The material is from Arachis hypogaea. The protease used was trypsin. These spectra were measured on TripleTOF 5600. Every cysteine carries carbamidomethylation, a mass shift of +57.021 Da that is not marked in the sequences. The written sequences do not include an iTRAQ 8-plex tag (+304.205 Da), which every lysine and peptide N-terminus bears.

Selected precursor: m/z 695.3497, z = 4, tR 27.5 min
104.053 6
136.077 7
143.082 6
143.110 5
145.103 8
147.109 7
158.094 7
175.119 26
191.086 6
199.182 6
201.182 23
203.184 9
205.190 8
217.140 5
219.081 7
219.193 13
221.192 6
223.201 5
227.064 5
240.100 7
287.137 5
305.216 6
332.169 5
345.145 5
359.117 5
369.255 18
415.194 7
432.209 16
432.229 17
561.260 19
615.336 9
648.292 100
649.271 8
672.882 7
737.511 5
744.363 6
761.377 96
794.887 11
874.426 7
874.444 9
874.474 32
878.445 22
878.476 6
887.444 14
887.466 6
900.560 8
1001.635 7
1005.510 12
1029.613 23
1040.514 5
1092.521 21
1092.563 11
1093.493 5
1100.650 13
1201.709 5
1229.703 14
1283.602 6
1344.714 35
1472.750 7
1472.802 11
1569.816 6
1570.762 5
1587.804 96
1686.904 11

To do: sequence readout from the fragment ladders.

The precursor appears at m/z 695.3497 with charge 4+; its neutral mass is 2777.370 Da.

y series, C-terminal residue first, counted from water plus a proton (19.018):
y1 175.119: +156.101 = R
y? 561.260: +386.141 = unidentified residues
y? 648.292: +87.032 = S
y? 761.377: +113.085 = L/I
y? 874.474: +113.097 = L/I
y? 1005.510: +131.036 = M
Going from the last y ion to the whole peptide (MH+): 1772.87 = unidentified residues

Starting from a proton (1.007), the b series reads from the N-terminus:
b1 737.511: +736.504 = K(+304.21) with the terminal +304.21
b2 900.560: +163.049 = Y
b3 1029.613: +129.053 = E
b4 1100.650: +71.037 = A
b5 1229.703: +129.053 = E
b6 1344.714: +115.011 = D
b8 1587.804: +243.090 = a gap, perhaps D + Q, or E + N, or G + W

Given the precursor mass, the b ion at 1587.804 and the y ion at 1005.510 break bonds that are 186.07 apart: a gap, perhaps W, or A + D, or E + G

From these steps alone: KYEAED(243.090 Da)(186.07 Da)MLLS(386.141 Da)R. L is written for L/I.

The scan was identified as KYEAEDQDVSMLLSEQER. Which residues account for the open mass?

The gap of 243.090 is QD, calculated 243.086.
The gap of 186.07 is VS, calculated 186.100.
The gap of 386.141 is EQE, calculated 386.144.
Its calculated mass is 2777.400 Da, and the precursor gives 2777.370.

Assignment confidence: 99%
Matched peaks: {"175.119": "y1", "561.260": "y4", "648.292": "y5", "761.377": "y6", "874.474": "y7", "1005.510": "y8", "1092.521": "y9", "737.511": "b1", "369.255": "b1^2", "900.560": "b2", "1029.613": "b3", "1100.650": "b4", "1229.703": "b5", "1344.714": "b6", "1472.802": "b7", "1587.804": "b8", "1686.904": "b9", "887.466": "b10^2", "158.094": "y1-NH3", "287.137": "y2-NH3", "415.194": "y3-NH3", "744.363": "y6-NH3", "1569.816": "b8-H2O", "1570.762": "b8-NH3", "878.445": "b10-H2O^2", "1001.635": "a3", "191.086": "SM-CO internal", "219.081": "SM internal", "359.117": "DQD internal", "104.053": "immonium M", "136.077": "immonium Y"}